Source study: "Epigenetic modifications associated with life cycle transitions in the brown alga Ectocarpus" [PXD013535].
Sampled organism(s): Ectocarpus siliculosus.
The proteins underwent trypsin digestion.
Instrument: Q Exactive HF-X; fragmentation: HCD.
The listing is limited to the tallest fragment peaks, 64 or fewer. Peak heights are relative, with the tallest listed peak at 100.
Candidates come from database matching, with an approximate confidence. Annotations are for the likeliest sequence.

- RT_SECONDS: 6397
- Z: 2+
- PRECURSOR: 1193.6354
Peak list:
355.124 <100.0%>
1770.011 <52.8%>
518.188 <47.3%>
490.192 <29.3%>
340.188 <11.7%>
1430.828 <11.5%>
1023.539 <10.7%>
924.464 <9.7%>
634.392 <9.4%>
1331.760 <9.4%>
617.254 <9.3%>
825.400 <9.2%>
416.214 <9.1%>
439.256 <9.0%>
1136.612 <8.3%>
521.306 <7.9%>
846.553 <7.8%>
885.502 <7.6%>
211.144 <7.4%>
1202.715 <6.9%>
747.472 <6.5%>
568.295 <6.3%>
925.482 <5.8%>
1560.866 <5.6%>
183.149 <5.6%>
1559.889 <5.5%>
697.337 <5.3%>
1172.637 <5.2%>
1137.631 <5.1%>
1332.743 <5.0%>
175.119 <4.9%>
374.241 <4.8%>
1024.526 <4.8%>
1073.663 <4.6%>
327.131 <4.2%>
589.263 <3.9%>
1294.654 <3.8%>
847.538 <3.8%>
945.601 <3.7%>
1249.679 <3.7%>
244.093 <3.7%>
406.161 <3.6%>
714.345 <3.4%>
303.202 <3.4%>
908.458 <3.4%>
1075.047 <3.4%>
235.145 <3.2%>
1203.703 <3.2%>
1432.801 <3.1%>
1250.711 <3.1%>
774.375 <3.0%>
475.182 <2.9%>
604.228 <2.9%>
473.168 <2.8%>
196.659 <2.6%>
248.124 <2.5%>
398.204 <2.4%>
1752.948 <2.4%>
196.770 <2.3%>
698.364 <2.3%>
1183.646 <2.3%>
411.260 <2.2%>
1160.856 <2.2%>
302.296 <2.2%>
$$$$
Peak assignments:
y3 +GVK: 303.202
y4 +A: 374.241
y5 +F: 521.306
y6 +L: 634.392
y7 +I: 747.472
y8 +V: 846.553
y9 +V: 945.601
y10 +Q: 1073.663
y11 +E: 1202.715
y12 +E: 1331.760
y13 +V: 1430.828
y14 +E: 1559.889
y16 +PL: 1770.011
y16^2: 885.502
b3 +[Gln->pyro-Glu]-QDQ: 355.124
b4 +Y: 518.188
b5 +V: 617.254
y16-NH3: 1752.948
a3: 327.131
a4: 490.192
a5: 589.263
int(PL-CO): 183.149
int(PL): 211.144
int(DQ): 244.093
int(PLE): 340.188
int(VPLE): 439.256
int(PLEVE): 568.295
int(PLEVEE): 697.337
Proposed sequence: [Gln->pyro-Glu]-QDQYVPLEVEEQVVILFAGVK 0.99
PTMs: cyclisation to pyroglutamate on the N-terminus | Molecular formula: C111H172N24O34 | Precursor mass error: +4.0 ppm | Matched intensity: 72% | Cleavages seen: 15 of 20 | From protein: ATP synthase subunit alpha (Esi_0026_0111, D8LJM3) | Organism: Ectocarpus siliculosus | Measured neutral mass: 2385.256 Da | Order taken from the database: Q1-Q3, P6-L7, G19-K21